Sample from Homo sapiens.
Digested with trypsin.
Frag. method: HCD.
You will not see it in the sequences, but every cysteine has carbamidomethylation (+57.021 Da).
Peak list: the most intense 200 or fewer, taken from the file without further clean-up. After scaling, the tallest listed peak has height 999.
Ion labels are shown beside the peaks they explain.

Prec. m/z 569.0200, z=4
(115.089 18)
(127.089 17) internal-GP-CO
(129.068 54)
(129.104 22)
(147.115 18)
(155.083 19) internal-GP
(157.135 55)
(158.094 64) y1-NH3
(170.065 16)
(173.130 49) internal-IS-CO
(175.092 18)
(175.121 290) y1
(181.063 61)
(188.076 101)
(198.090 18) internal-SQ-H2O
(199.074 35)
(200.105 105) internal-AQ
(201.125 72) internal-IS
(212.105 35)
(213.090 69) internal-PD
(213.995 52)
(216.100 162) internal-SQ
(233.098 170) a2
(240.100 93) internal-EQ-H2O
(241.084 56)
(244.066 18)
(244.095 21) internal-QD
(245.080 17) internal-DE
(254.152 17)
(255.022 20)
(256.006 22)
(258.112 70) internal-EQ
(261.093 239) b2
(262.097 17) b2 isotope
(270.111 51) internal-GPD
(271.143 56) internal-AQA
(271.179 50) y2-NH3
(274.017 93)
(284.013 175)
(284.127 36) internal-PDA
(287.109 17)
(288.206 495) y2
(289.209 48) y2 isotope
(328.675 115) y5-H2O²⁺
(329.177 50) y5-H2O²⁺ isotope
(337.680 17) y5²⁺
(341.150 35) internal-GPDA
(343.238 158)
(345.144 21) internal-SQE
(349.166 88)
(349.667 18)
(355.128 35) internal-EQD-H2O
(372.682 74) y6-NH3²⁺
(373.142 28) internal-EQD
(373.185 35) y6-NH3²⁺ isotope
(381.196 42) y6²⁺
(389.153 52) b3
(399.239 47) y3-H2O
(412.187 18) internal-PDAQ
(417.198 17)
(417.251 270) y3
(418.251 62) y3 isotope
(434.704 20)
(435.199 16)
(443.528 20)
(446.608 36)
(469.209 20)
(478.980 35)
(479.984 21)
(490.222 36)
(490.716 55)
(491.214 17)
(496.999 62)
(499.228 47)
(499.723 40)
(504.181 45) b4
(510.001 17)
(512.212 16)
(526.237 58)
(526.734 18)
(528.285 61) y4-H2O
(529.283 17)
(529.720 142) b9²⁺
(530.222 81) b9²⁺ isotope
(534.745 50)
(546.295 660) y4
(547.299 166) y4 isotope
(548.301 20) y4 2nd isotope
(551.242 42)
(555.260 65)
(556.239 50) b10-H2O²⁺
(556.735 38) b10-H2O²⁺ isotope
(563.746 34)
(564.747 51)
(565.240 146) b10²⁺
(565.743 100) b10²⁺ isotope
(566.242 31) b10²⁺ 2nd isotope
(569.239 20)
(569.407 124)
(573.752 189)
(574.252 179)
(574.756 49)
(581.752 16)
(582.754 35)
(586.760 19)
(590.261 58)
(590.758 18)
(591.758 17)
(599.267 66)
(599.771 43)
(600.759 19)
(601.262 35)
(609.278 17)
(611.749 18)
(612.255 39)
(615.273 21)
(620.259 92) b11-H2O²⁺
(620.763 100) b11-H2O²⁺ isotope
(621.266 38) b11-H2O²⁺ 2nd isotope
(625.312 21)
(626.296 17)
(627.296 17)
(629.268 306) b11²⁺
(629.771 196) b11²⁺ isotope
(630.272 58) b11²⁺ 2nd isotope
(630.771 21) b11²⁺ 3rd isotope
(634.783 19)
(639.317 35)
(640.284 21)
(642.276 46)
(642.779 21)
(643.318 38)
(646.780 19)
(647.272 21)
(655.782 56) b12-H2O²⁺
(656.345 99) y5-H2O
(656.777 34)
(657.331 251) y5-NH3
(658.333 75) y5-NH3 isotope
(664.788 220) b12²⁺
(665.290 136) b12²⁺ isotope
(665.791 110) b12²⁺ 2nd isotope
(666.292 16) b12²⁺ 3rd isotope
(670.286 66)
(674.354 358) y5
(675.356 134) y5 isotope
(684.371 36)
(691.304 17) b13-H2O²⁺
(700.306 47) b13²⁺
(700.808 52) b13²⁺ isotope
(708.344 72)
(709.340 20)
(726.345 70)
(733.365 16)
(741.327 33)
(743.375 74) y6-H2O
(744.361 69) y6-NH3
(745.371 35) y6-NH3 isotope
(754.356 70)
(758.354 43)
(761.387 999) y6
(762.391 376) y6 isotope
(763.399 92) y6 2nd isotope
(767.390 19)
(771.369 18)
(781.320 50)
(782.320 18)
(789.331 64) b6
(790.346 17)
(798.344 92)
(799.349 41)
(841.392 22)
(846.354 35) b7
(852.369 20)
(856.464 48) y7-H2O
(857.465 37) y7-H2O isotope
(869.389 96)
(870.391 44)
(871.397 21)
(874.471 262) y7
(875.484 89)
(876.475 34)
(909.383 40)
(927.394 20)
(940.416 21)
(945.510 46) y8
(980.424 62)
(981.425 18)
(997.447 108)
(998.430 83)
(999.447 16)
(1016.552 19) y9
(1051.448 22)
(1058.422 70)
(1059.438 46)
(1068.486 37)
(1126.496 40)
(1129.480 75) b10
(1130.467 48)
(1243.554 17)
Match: MEQDERGPDAQAAISQEELR (prob. 0.99)
Chemical formula: C91H149N29O37S | Monoisotopic mass: 2272.0390 Da | Bond coverage: 16 of 19 | Measured neutral mass: 2272.051 Da | Stretches of unproven order: M1-E2, E5-R6, P8-D9